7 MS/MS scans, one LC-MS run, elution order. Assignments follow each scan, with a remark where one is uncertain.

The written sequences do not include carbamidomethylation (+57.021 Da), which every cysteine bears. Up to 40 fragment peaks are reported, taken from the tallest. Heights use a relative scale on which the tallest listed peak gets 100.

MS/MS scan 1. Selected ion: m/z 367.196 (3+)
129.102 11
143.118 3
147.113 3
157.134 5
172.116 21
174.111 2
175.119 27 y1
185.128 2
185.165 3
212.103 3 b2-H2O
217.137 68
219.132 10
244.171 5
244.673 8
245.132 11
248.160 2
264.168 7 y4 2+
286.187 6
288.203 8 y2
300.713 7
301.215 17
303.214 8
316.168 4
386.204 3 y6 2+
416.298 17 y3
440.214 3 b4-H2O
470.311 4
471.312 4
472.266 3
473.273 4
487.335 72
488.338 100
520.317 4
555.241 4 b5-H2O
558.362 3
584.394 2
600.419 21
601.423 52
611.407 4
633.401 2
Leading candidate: QTVEDE[-18.0106]KLR, 35%

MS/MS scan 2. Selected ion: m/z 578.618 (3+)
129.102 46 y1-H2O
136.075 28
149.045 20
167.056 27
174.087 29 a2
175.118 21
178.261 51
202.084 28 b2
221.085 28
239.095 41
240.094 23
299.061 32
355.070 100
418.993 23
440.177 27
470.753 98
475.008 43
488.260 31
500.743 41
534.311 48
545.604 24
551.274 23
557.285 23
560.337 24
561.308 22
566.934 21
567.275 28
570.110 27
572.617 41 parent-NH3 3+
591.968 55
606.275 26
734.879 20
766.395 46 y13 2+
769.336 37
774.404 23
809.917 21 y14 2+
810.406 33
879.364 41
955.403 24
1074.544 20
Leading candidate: NSAIRPSAFEHTQM[+15.9949]K with an M+1 precursor, 30%

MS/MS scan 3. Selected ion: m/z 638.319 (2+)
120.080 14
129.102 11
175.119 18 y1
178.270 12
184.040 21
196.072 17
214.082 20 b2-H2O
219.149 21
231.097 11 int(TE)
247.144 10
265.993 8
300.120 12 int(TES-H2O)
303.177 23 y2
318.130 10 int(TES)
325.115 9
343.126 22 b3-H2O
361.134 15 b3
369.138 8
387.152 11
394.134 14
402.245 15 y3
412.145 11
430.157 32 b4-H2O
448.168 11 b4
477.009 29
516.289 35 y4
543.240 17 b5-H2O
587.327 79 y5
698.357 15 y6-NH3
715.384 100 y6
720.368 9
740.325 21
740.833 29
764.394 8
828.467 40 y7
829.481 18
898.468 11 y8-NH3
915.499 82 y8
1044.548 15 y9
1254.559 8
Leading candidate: [+43.0058]-STESLQANVQR, 90%

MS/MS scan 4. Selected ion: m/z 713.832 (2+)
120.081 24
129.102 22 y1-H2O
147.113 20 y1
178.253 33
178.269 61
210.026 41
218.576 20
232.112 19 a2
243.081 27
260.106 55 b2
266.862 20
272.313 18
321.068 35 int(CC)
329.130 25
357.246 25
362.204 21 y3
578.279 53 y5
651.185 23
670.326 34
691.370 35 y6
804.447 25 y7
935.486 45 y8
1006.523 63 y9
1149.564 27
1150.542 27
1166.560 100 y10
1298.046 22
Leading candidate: VCCAMLISESQK with an M+1 precursor, 99%

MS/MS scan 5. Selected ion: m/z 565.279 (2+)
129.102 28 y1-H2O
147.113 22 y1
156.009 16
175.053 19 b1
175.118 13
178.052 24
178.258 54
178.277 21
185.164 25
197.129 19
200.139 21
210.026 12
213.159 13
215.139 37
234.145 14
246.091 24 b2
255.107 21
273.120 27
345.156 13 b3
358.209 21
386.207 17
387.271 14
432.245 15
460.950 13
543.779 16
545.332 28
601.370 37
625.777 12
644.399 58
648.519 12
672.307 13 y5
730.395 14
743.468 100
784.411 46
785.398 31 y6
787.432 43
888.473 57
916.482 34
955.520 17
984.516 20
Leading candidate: [+43.0058]-MAVLHEQMK, 35%

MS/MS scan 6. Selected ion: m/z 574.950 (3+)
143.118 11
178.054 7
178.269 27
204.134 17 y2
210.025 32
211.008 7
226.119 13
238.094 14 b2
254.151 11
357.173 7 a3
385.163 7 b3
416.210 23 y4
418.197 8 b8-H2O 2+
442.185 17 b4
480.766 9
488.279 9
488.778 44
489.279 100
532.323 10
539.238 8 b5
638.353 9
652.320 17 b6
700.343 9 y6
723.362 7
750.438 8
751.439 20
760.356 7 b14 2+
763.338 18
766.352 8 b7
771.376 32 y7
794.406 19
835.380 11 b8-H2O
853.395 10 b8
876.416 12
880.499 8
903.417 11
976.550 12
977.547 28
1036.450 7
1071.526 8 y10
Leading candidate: [+43.0058]-GHFGPINSVAFHPDGK, 85%

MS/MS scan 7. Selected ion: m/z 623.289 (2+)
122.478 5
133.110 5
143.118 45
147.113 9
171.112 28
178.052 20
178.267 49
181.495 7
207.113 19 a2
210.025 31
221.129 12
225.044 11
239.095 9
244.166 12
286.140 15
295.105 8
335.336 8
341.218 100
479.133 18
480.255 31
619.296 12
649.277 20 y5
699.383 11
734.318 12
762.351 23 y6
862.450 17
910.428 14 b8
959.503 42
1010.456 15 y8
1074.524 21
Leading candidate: SFTFLQDACR with an M+1 precursor, 70%

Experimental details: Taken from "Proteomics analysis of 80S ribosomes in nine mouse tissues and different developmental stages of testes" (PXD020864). Organism(s): Mus musculus. The sample: material: testis; time: 4 weeks postnatal; extract: 80S ribosome (monosome) proteins. Cleaved with trypsin. How were the spectra acquired? On Orbitrap Fusion Lumos, using HCD.